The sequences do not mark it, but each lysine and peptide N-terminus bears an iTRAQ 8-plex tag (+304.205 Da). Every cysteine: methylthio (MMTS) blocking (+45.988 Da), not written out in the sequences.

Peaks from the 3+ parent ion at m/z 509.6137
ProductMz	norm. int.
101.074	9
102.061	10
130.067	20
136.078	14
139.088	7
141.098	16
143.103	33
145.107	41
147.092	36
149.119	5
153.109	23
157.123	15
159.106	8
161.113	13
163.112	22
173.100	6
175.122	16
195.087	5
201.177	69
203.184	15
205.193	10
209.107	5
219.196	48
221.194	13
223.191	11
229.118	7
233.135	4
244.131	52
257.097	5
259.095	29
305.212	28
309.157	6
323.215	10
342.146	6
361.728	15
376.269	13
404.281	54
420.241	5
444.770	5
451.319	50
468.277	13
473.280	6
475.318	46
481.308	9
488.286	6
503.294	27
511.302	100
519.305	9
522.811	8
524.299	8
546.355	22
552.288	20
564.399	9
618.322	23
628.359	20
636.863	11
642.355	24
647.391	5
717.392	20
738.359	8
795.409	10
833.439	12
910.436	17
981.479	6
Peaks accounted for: y2 +PQ (244.131), y5 +PPN (552.288), y7 +SR (795.409), y8 +N[Deamidated] (910.436), y9 +A (981.479), b1 +V (404.281), b2 +A (475.318), b3 +A (546.355), b7²⁺ (488.286), b10²⁺ +PPN (642.355), int PPN (309.157), intact tag (305.212)
Rank 1: VAAAN[Deamidated]SRPPNPQ 95%
Modifications: deamidation on N5
Formula: C58[13C]7H107N20[15N]O21
Theoretical neutral mass: 1525.8156 Da
Share of listed intensity explained: 24%
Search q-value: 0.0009
Precursor neutral mass: 1525.819 Da

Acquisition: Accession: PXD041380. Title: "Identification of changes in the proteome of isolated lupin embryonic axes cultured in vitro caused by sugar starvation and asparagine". Species listed for the study: Lupinus albus and Lupinus mutabilis. The sample: material: embryonic axes; time: 96 h in vitro culture; medium: Heller medium. The protease used was trypsin. The spectra were recorded on Q Exactive.